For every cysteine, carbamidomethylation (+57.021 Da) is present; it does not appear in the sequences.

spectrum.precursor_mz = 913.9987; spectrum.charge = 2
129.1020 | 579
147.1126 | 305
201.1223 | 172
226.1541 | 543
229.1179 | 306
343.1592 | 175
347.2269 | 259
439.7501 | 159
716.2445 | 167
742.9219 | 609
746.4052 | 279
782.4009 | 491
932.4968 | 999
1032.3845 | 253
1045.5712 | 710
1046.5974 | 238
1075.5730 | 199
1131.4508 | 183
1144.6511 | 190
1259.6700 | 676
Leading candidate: VENPKDVLSVGQDVTVK, almost certain
Modified residues: none
Elemental formula: C79H135N21O28
Calculated monoisotopic mass: 1825.9785 Da
Intensity explained: 84%
Organism: Streptococcus mutans
Observed mass: 1825.983 Da
Order taken from the database: V1-E2, P4-K5, S9-V10, G11-V14, T15-V16
Interpreted peaks:
129.1020: y(1)-H2O
147.1126: y(1)
201.1223: a(2)
226.1541: internal-PK
229.1179: b(2)
343.1592: b(3)
347.2269: y(3)
742.9219: y(14) 2+
746.4052: y(7)
782.4009: b(7)
932.4968: y(9)
1045.5712: y(10)
1144.6511: y(11)
1259.6700: y(12)

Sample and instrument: Biological source: Streptococcus mutans serotype C. Recorded for this sample: material: cytoplasmic membrane; medium: Terleckyj defined medium; genotype: srtA deletion. Proteolysis was carried out with trypsin. The data come from Q Exactive HF.